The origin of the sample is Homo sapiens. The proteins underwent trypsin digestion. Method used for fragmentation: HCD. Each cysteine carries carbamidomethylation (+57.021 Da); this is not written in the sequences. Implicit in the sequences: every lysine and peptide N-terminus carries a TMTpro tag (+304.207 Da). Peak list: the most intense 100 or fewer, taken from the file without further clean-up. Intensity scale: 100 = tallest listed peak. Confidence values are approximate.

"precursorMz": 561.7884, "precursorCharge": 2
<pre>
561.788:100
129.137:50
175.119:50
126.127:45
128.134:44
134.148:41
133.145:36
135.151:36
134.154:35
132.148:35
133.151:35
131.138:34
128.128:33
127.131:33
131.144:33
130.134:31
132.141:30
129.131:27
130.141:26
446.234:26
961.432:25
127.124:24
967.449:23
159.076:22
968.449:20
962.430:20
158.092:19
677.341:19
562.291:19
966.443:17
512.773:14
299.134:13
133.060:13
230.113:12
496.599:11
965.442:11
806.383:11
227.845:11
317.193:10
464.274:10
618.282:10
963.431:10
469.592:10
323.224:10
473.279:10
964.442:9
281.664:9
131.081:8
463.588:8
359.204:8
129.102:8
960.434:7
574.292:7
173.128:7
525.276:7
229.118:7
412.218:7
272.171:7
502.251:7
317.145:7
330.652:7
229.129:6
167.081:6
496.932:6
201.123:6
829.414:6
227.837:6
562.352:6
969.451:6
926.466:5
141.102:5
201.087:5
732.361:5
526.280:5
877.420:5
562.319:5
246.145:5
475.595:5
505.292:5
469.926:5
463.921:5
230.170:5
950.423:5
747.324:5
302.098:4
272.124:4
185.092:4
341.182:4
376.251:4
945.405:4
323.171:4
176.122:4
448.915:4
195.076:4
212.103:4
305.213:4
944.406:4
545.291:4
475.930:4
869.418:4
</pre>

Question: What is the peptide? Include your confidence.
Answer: AEGDEAAR (confidence 99%)

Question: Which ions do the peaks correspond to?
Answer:
y1 175.119
y3 317.193
y4 446.234
y6 618.282
y7 747.324
b1 376.251
b2 505.292
b4 677.341
b5 806.383
b6 877.420
y1-17 158.092
y2-17 229.129
precursor^2+ 561.788
internal-EAA 272.124
internal-EGD 302.098
intact tag 305.213
reporter ion 126.127
reporter ion 127.124
reporter ion 127.131
reporter ion 128.128
reporter ion 128.134
reporter ion 129.131
reporter ion 129.137
reporter ion 130.134
reporter ion 130.141
reporter ion 131.138
reporter ion 131.144
reporter ion 132.141
reporter ion 132.148
reporter ion 133.145
reporter ion 133.151
reporter ion 134.148
reporter ion 134.154
reporter ion 135.151
y1 13C 176.122
precursor^2+ 13C 562.291